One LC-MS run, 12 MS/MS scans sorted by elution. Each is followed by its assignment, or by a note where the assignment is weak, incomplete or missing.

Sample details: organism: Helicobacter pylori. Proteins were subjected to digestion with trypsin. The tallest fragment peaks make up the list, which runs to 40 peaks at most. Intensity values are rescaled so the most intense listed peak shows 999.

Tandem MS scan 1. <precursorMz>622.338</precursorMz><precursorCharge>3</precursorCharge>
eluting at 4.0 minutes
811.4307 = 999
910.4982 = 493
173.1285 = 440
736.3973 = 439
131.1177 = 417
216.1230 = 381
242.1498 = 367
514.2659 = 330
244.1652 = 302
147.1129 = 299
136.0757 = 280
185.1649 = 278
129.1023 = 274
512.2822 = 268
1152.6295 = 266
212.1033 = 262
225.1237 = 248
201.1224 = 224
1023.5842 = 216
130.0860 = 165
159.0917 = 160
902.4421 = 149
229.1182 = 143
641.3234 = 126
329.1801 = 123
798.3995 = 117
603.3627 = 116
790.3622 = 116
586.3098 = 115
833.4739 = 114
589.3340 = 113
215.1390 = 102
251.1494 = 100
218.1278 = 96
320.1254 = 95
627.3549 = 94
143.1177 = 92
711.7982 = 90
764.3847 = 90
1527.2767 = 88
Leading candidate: IQSLN(deam)GVEIVGLEHLDK
ID confidence: 0.90
Annotated peaks:
- y7+, 811.43
- y8+, 910.50
- int SL-CO, 173.13
- y6-H2O+, 736.40
- b2+, 242.15
- y1+, 147.11
- y1-H2O+, 129.10
- y4+, 512.28
- y10+, 1152.63
- b2-NH3+, 225.12
- int SL, 201.12
- y9+, 1023.58
- y1-NH3+, 130.09
- int LN(deam), 229.12
- y5+, 641.32
- b3+, 329.18
- int HL, 251.15

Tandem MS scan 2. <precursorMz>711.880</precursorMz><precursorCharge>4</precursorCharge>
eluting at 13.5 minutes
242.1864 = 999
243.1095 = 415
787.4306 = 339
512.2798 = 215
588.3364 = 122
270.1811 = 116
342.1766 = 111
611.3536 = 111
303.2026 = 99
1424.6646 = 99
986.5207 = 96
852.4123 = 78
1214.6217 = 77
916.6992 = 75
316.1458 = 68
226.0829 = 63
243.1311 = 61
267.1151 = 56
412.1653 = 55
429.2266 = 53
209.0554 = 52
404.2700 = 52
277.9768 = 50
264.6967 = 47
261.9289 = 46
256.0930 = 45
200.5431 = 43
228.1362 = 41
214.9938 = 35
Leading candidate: (cam)-VLNQVGLETFVVHHEVAQAQGEVGVK
ID confidence: 0.35
Other candidates: another sequence or form (0.65)
Annotated peaks:
- a2+, 242.19
- int NQ, 243.11
- y8+, 787.43
- b4+, 512.28
- y6+, 588.34
- b2+, 270.18
- int NQV, 342.18
- b5+, 611.35
- y3+, 303.20
- y10+, 986.52
- y12+, 1214.62
- int LE, 243.13
- int LN, 228.14

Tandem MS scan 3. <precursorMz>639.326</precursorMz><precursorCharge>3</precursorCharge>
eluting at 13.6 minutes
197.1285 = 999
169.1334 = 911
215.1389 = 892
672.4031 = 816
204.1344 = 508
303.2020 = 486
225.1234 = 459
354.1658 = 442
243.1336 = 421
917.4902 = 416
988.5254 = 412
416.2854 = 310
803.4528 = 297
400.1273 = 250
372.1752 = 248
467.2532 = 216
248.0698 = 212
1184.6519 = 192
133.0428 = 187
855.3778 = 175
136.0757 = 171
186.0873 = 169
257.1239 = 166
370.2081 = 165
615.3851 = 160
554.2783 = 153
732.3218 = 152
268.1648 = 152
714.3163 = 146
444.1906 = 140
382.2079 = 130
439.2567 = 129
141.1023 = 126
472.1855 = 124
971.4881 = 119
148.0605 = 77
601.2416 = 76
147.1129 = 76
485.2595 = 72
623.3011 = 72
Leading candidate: no peptide assigned

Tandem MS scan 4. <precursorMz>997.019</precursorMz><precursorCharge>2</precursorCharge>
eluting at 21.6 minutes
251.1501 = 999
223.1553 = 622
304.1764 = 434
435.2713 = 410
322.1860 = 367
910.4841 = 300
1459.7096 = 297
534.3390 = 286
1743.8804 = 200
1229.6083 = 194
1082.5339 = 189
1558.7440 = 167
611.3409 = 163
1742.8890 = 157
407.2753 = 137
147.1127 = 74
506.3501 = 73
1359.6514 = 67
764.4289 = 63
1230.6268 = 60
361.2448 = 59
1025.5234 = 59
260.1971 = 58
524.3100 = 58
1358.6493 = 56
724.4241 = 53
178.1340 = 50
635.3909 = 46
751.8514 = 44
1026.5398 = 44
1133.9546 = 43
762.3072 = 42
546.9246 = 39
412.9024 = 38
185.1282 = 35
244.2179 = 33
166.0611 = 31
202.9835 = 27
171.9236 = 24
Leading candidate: HLALVTEFGN(deam)GELSYTLK
ID confidence: 0.98
Annotated peaks:
- b2+, 251.15
- a2+, 223.16
- b3-H2O+, 304.18
- b4+, 435.27
- b3+, 322.19
- y8+, 910.48
- y13+, 1459.71
- b5+, 534.34
- y16+ M+1, 1743.88
- y11+, 1229.61
- y10+, 1082.53
- y14+, 1558.74
- y5+, 611.34
- y16+, 1742.89
- a4+, 407.28
- y1+, 147.11
- a5+, 506.35
- y12+ M+1, 1359.65
- b7+, 764.43
- y11+ M+1, 1230.63
- y3+, 361.24
- y9+, 1025.52
- y2+, 260.20
- y4+, 524.31
- y12+, 1358.65
- y6+, 724.42
- b6+, 635.39
- y9+ M+1, 1026.54
- int LA, 185.13

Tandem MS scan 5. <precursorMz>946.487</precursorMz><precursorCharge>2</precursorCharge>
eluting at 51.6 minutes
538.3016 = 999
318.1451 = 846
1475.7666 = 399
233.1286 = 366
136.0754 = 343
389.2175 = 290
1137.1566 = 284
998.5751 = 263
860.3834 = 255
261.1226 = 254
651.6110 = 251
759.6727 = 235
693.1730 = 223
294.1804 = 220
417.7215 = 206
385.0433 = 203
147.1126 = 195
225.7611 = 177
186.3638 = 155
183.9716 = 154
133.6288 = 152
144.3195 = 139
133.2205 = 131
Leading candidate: PYGVAQDEPAVLNPFFK
ID confidence: 0.90
Annotated peaks:
- y4+, 538.30
- b3+, 318.15
- y13+, 1475.77
- a2+, 233.13
- imm Y, 136.08
- b8+, 860.38
- b2+, 261.12
- y2+, 294.18
- y1+, 147.11

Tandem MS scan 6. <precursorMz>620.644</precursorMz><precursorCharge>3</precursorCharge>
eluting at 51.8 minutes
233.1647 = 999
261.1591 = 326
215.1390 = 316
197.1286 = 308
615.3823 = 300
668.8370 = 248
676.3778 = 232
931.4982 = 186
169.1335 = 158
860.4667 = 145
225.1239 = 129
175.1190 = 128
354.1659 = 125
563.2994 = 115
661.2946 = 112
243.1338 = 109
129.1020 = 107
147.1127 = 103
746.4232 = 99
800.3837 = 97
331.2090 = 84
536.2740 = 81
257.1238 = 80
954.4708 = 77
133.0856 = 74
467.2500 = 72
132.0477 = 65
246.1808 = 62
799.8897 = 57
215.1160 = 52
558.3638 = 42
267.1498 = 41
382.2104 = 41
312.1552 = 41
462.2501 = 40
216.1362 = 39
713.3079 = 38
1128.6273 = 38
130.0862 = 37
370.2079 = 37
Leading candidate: LFFDPERYDLTMVGR at M+1
ID confidence: 0.99
Annotated peaks:
- a2+, 233.16
- b2+, 261.16
- int LT, 215.14
- int LT-H2O, 197.13
- y11++, 668.84
- y6+, 676.38
- y1+, 175.12
- y5+, 563.30
- int PERYD, 661.29
- y13++ M+1, 800.38
- y3+, 331.21
- y8+, 954.47
- y13++, 799.89
- y2-NH3+, 215.12
- y4+, 462.25

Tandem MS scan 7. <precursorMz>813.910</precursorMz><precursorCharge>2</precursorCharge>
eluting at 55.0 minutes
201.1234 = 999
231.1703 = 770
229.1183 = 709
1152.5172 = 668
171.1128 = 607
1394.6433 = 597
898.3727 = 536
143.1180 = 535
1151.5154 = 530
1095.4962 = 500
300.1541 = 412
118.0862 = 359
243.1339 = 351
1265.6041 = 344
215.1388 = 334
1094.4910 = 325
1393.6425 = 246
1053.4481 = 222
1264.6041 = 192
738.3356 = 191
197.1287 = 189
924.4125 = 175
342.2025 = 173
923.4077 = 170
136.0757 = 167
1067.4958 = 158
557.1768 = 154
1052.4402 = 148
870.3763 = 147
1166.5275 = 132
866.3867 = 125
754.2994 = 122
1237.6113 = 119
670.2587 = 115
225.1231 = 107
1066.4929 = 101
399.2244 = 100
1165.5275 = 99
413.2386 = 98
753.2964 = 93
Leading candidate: DILGSDHC(cam)PVGLELV at M+3
ID confidence: 0.99
Annotated peaks:
- a2+, 201.12
- y2+, 231.17
- b2+, 229.12
- b11+ M+1, 1152.52
- int LG, 171.11
- b13+ M+1, 1394.64
- b8+, 898.37
- int LG-CO, 143.12
- b11+, 1151.52
- b10+ M+1, 1095.50
- int GLE, 300.15
- y1+, 118.09
- int LE, 243.13
- b12+ M+1, 1265.60
- int LE-CO, 215.14
- b10+, 1094.49
- b13+, 1393.64
- b12+, 1264.60
- b7+, 738.34
- int PV, 197.13
- b3+, 342.20
- a10+ M+1, 1067.50
- a8+, 870.38
- int LE-H2O, 225.12
- a10+, 1066.49
- b4+, 399.22
- int GLEL, 413.24

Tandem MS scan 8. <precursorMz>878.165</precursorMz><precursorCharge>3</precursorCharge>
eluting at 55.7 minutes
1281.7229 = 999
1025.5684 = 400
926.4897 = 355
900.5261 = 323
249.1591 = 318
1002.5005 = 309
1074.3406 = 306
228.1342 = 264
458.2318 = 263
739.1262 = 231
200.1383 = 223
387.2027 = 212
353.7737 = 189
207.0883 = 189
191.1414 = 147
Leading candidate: (cam)-KPATLETGAVVQVPFHVLEGEIIK
ID confidence: 0.25
Other candidates: K(cam)PATLETGAVVQVPFHVLEGEIIK (0.05); another sequence or form (0.70)
The site of the modification is ambiguous.
Annotated peaks (best match):
- y11+, 1281.72
- b10+, 1025.57
- b9+, 926.49
- y8+, 900.53
- b4++, 228.13

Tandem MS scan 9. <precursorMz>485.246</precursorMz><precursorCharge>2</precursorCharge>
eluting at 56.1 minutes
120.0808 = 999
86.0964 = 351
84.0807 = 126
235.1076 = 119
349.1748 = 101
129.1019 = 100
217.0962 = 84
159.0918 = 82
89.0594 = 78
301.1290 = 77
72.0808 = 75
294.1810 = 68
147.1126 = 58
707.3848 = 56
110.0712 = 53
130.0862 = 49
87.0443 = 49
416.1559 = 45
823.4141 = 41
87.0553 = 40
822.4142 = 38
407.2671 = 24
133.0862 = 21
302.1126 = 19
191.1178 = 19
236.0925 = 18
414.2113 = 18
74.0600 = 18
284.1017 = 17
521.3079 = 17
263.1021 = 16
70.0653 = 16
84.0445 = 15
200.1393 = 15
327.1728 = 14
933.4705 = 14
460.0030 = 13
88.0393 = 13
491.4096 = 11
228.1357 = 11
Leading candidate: FDWNIFK
ID confidence: 0.95
Annotated peaks:
- imm F, 120.08
- imm L/I, 86.10
- imm K-NH3, 84.08
- a2+, 235.11
- y1-H2O+, 129.10
- imm W, 159.09
- int WN, 301.13
- y2+, 294.18
- y1+, 147.11
- y5+, 707.38
- y1-NH3+, 130.09
- int DWN, 416.16
- imm N, 87.06
- y6+, 822.41
- y3+, 407.27
- int DW, 302.11
- int WNI, 414.21
- y4+, 521.31
- b2+, 263.10
- int NI-CO, 200.14
- imm D, 88.04
- int NI, 228.14

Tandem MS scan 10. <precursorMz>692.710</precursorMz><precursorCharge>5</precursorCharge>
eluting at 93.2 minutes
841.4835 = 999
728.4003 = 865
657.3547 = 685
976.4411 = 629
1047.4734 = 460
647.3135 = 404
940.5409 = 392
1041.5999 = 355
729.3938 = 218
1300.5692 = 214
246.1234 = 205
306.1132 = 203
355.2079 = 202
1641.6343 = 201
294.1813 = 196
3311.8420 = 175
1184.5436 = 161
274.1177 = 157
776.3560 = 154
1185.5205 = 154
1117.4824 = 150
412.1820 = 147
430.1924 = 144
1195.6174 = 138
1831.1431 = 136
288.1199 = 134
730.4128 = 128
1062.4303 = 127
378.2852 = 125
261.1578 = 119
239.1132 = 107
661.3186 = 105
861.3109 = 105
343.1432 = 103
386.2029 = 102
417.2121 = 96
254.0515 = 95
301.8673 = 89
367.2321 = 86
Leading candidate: SMSSWC(cam)YTHSLDGAGLFLFDHAAEEYEHAK
ID confidence: 0.60
Other candidates: another sequence or form (0.40)
Annotated peaks:
- y8+, 976.44
- y9+, 1047.47
- y5+, 647.31
- b3+, 306.11
- y3+, 355.21
- y10+, 1184.54
- y6+, 776.36

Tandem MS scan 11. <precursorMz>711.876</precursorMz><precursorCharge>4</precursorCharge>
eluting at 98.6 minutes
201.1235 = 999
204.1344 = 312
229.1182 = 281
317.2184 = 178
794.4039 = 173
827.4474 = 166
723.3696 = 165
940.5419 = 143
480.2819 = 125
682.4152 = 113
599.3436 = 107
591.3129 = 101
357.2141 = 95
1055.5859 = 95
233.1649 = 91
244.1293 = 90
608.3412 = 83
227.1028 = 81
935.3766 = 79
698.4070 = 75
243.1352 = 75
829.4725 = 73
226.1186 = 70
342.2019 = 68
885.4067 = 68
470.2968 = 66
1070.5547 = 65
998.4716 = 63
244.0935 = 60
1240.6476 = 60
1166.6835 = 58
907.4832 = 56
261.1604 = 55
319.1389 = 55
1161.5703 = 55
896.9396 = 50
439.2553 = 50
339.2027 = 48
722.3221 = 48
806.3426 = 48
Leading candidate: no reliable match

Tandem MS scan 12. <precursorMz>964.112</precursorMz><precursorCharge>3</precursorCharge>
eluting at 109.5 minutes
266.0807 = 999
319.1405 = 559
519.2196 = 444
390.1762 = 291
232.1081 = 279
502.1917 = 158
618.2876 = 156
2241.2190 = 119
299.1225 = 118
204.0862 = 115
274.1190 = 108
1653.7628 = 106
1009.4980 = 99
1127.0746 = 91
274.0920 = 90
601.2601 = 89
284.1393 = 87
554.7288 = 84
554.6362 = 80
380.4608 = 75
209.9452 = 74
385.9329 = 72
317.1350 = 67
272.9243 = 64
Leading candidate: (cam)-FNAEVFPWESKPHPFEFITTYSC(cam)
ID confidence: 0.40
Other candidates: another sequence or form (0.60)
Annotated peaks:
- y2+, 266.08
- b2+, 319.14
- b4+, 519.22
- b3+, 390.18
- b4-NH3+, 502.19
- b5+, 618.29
- b5-NH3+, 601.26
- int PW, 284.14